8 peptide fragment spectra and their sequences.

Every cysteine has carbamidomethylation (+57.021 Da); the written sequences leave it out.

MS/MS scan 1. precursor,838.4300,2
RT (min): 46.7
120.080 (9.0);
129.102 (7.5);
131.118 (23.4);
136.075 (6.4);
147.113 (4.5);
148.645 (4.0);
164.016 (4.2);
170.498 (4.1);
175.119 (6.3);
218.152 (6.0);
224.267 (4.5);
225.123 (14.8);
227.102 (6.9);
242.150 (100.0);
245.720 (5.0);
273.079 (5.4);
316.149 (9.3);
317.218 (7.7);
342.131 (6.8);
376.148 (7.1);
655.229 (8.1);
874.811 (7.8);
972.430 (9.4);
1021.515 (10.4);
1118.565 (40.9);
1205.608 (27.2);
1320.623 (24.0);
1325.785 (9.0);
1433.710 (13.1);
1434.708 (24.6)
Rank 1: LQLDSPEDAEFIVAK as its M+1 isotope (90%)
Chemical formula: C75H119N17O26; Residues whose order the peaks leave open: L1-Q2, E7-I12
Fragment matches: imm. F at 120.08; y1-H2O at 129.10; y1 at 147.11; y2 at 218.15; b2-NH3 at 225.12; int. PE at 227.10; b2 at 242.15; int. LDS at 316.15; y3 at 317.22; int. PED at 342.13; y9 at 1021.52; y10 at 1118.57; y11 at 1205.61; y12 at 1320.62; y13 at 1433.71; y13 13C at 1434.71

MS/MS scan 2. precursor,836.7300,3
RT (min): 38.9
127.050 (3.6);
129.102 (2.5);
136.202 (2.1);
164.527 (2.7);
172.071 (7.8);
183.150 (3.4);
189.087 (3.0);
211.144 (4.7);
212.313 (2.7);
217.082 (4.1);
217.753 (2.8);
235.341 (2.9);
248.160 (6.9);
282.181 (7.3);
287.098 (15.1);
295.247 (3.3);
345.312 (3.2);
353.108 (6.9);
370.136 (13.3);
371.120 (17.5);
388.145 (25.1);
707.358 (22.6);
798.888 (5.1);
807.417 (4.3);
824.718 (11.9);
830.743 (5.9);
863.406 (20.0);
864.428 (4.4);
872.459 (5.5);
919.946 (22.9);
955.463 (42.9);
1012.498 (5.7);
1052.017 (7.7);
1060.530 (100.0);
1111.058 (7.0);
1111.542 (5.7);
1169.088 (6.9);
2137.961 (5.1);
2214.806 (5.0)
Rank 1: GNDTPLALESTNTEKETSLEETK as its M+1 isotope (90%)
Chemical formula: C103H171N27O45; Residues whose order the peaks leave open: G1-N2, P5-L6, S10-E21, T22-K23
Fragment matches: y1-H2O at 129.10; b2 at 172.07; int. PL-CO at 183.15; int. ST at 189.09; int. PL at 211.14; int. DT at 217.08; y2 at 248.16; int. PLA at 282.18; b3 at 287.10; b4-H2O at 370.14; b4-NH3 at 371.12; b4 at 388.15; y14++ at 798.89; y15++ at 863.41; y16++ at 919.95; y17++ at 955.46; y19-NH3++ at 1052.02; y19++ at 1060.53; y20++ at 1111.06

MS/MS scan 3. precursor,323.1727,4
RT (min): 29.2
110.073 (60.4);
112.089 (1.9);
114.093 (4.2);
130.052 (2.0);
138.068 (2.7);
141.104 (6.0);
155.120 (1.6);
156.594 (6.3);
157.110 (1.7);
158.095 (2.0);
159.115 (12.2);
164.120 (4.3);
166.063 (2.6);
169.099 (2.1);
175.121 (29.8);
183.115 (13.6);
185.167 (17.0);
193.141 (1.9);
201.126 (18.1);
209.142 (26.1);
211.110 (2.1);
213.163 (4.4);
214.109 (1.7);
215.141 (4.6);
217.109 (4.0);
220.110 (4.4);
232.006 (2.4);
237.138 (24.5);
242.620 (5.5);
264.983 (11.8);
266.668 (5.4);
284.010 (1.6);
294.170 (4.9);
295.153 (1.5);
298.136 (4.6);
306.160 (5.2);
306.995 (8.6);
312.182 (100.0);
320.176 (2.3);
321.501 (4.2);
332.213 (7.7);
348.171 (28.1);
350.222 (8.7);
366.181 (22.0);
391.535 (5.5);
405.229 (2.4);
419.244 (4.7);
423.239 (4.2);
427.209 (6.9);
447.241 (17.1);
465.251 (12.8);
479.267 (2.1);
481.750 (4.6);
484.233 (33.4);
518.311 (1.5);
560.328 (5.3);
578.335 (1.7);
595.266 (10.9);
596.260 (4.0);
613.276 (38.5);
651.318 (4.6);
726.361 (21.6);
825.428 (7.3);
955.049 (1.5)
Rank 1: [+42.0106]-VSVHVIEGDHR (99%)
Chemical formula: C55H88N18O18; Precursor mass error: +7.2 ppm; Residues whose order the peaks leave open: V1-V3
Fragment matches: imm. H at 110.07; imm. R-NH3 at 112.09; a1 at 114.09; y2++ at 156.59; y1-H2O at 157.11; y1-NH3 at 158.10; y1 at 175.12; int. VI-CO at 185.17; a2 at 201.13; int. VH-CO at 209.14; b2-H2O at 211.11; int. VI at 213.16; y3++ at 214.11; int. VH at 237.14; y4++ at 242.62; y2-H2O at 294.17; y2-NH3 at 295.15; y5-H2O++ at 298.14; y2 at 312.18; y8+++ at 321.50; int. HVI at 350.22; b8-H2O++ at 423.24; y3 at 427.21; b4-H2O at 447.24; b4 at 465.25; int. HVIE at 479.27; y8++ at 481.75; y4 at 484.23; y5-H2O at 595.27; y5 at 613.28; y6 at 726.36; y7 at 825.43

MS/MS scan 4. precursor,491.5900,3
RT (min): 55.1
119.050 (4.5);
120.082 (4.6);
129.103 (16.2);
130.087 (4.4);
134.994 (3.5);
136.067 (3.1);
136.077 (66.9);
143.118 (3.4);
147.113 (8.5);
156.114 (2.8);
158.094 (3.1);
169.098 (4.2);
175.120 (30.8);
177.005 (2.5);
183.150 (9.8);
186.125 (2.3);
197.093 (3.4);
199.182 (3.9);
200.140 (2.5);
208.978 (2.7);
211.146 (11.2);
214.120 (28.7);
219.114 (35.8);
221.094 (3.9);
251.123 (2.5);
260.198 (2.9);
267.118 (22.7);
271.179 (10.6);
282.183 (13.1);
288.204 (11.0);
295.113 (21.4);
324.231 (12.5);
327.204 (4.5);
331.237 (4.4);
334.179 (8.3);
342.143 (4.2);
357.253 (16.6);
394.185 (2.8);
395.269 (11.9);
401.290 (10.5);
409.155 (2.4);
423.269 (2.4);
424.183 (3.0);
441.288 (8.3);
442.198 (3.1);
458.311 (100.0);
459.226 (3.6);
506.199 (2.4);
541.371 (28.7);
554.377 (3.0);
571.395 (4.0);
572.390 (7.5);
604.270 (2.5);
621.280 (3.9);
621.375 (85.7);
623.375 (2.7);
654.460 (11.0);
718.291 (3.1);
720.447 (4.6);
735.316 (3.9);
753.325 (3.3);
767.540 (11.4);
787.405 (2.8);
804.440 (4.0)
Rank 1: YMVSGTNVYGILR (90%)
Chemical formula: C66H105N17O19S; Precursor mass error: -0.8 ppm; Residues whose order the peaks leave open: Y1-M2, S4-N7
Fragment matches: imm. Y at 136.08; y1-NH3 at 158.09; y1 at 175.12; int. NV-CO at 186.13; int. NV at 214.12; int. YG at 221.09; a2 at 267.12; y2-NH3 at 271.18; y2 at 288.20; b2 at 295.11; int. YGI at 334.18; b3 at 394.19; y3 at 401.29; y4-NH3 at 441.29; y4 at 458.31; b6-H2O at 621.28; y5 at 621.38; y6 at 720.45; b7-H2O at 735.32; b7 at 753.33

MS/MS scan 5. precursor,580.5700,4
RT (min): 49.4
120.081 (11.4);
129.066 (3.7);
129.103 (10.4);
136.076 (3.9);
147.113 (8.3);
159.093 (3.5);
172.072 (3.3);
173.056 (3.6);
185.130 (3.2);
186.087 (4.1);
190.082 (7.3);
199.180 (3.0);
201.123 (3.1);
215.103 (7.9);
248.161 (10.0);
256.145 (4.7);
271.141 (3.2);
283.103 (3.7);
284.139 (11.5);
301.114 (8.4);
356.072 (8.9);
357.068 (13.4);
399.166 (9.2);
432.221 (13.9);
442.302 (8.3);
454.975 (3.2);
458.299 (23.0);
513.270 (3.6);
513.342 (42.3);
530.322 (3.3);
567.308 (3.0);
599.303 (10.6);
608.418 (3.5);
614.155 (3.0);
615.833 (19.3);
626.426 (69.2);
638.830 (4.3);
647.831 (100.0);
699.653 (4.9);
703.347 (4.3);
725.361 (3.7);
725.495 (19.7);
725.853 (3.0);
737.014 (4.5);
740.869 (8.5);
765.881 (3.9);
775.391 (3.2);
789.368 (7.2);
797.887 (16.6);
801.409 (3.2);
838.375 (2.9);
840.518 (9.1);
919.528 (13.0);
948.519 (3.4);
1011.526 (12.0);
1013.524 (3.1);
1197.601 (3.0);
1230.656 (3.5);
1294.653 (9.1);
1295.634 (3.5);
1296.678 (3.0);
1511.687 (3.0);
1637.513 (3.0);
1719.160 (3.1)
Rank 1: KSILALVDGQPWDM[+15.9949]YKPLTK (90%)
Chemical formula: C107H171N25O30S; Precursor mass error: +7.1 ppm; Residues whose order the peaks leave open: K1-L4, G9-Q10, D13-K16, P17-L18
Fragment matches: y1-H2O at 129.10; imm. Y at 136.08; y1 at 147.11; imm. W at 159.09; int. DG at 173.06; int. LA at 185.13; int. GQ at 186.09; int. SI at 201.12; int. VD at 215.10; y2 at 248.16; int. PW-CO at 256.15; int. PW at 284.14; int. DGQ at 301.11; int. PWD at 399.17; y10+++ at 432.22; b4 at 442.30; y4 at 458.30; b5 at 513.34; y9-CH4SO++ at 567.31; y9++ at 599.30; b6-H2O at 608.42; y10-CH4SO++ at 615.83; b6 at 626.43; y10-H2O++ at 638.83; y10++ at 647.83; y11-NH3++ at 703.35; b7 at 725.50; y13-CH4SO++ at 765.88; y13-NH3++ at 789.37; y13++ at 797.89; b8 at 840.52; y8 at 1011.53; y9 at 1197.60; y10-CH4SO at 1230.66; y10 at 1294.65

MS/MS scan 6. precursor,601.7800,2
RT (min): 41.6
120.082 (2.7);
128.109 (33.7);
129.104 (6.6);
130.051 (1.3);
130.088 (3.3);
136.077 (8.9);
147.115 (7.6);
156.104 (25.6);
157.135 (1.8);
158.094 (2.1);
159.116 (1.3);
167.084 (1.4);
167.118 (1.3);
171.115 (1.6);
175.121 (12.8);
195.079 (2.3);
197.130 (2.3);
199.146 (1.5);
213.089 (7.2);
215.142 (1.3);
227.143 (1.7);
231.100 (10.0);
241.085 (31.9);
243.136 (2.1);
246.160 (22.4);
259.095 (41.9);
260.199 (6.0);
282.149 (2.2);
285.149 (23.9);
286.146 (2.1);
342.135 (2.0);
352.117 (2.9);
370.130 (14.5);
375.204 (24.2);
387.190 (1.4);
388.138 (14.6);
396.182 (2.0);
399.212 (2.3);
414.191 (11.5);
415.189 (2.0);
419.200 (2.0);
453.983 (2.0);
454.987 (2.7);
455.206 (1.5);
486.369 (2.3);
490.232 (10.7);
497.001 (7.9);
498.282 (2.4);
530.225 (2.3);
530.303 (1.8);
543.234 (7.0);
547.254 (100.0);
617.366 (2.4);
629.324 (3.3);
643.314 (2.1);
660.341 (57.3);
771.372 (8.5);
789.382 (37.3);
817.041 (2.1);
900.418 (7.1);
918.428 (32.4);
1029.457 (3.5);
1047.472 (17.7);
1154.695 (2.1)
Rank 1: [+42.0106]-IEEELGDEAR (90%)
Chemical formula: C49H79N13O22; Precursor mass error: -0.7 ppm; Residues whose order the peaks leave open: none
Fragment matches: a1 at 128.11; b1 at 156.10; y1-NH3 at 158.09; int. LG at 171.12; y1 at 175.12; int. EL-CO at 215.14; int. EE-CO at 231.10; int. EE-H2O at 241.09; int. EL at 243.14; y2 at 246.16; int. EE at 259.10; b2 at 285.15; int. EEE-H2O at 370.13; y3 at 375.20; int. EEE at 388.14; b3-H2O at 396.18; b3 at 414.19; int. ELGD at 415.19; y4 at 490.23; y5-NH3 at 530.23; b4 at 543.23; y5 at 547.25; y6-NH3 at 643.31; y6 at 660.34; y7-H2O at 771.37; y7 at 789.38; y8-H2O at 900.42; y8 at 918.43; y9-H2O at 1029.46; y9 at 1047.47

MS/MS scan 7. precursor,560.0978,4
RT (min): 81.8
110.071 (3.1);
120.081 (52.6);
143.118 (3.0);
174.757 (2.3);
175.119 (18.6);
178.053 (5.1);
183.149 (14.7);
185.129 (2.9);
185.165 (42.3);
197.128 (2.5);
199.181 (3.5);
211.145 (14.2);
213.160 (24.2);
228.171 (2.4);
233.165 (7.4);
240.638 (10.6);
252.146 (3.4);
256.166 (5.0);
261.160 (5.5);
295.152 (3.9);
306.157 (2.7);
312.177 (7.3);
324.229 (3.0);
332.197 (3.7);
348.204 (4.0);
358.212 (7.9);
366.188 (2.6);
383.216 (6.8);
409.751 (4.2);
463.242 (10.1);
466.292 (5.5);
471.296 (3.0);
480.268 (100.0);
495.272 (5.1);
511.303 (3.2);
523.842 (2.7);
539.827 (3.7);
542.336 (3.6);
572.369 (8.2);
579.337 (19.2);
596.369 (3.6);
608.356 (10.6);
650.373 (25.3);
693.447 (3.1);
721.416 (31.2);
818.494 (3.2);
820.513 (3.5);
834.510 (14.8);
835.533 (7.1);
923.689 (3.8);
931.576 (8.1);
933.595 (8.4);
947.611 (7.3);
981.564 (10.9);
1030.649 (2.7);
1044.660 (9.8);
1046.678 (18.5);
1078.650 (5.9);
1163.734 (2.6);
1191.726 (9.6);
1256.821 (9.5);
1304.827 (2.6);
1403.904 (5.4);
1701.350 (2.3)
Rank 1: VLLPLHFLLPIFLAAVPAHR (99%)
Chemical formula: C112H177N27O21; Precursor mass error: +0.4 ppm; Residues whose order the peaks leave open: V1-L2, L3-F7, F12-L13
Fragment matches: imm. H at 110.07; imm. F at 120.08; y1 at 175.12; int. LP-CO at 183.15; int. LA at 185.13; a2 at 185.17; int. VP at 197.13; int. LP at 211.15; b2 at 213.16; int. FL-CO at 233.17; y4++ at 240.64; int. LAA at 256.17; int. FL at 261.16; y2-NH3 at 295.15; int. PAH at 306.16; y2 at 312.18; int. LLP at 324.23; int. FLA at 332.20; int. PLH at 348.20; int. PIF at 358.21; y3-NH3 at 366.19; y3 at 383.22; y4-NH3 at 463.24; int. FLLP at 471.30; y4 at 480.27; int. PLHF at 495.27; int. LHFL at 511.30; b9++ at 523.84; int. PIFLA at 542.34; b10++ at 572.37; y5 at 579.34; int. PLHFL at 608.36; y6 at 650.37; b12-H2O++ at 693.45; y7 at 721.42; b7 at 820.51; b8 at 933.60; y9 at 981.56; b9 at 1046.68; b11 at 1256.82

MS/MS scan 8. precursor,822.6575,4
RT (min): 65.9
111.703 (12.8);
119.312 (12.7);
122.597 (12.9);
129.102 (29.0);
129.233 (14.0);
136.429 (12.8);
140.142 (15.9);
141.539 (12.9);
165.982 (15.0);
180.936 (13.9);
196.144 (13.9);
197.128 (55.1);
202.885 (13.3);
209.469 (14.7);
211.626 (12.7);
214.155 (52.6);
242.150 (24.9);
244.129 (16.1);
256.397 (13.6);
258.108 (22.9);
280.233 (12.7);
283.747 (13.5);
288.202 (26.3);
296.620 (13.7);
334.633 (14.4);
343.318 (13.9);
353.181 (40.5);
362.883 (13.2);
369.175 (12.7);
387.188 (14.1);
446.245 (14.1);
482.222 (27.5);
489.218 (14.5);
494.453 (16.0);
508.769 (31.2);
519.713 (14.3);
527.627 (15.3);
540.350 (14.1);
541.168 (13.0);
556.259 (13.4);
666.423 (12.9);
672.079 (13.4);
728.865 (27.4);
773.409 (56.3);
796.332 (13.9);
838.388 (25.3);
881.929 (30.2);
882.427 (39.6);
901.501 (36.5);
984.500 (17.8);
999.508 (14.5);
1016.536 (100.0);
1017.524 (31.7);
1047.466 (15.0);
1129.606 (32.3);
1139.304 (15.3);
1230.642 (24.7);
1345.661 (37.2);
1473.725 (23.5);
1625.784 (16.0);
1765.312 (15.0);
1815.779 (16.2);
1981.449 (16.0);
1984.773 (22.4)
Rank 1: QLQELEDKQNADISAMQDTIN[+0.9840]KLENELR (90%)
Chemical formula: C136H227N39O53S; Precursor mass error: +0.7 ppm; Residues whose order the peaks leave open: Q1-L2, Q3-K8, Q9-I13, S14-M16, L23-E26, L27-R28
Fragment matches: a2 at 214.16; b2 at 242.15; int. DK at 244.13; int. QE at 258.11; y2 at 288.20; b3-NH3 at 353.18; b4-NH3 at 482.22; y8++ at 508.77; y12-NH3++ at 728.87; y6 at 773.41; b7-H2O at 838.39; y15++ at 881.93; y15++ 13C at 882.43; y7 at 901.50; b8 at 984.50; y8-NH3 at 999.51; y8 at 1016.54; y9 at 1129.61; y10 at 1230.64; y11 at 1345.66; y12 at 1473.73

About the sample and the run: The origin of the sample is Homo sapiens. The digestion used trypsin. MS2 fragmentation method: HCD.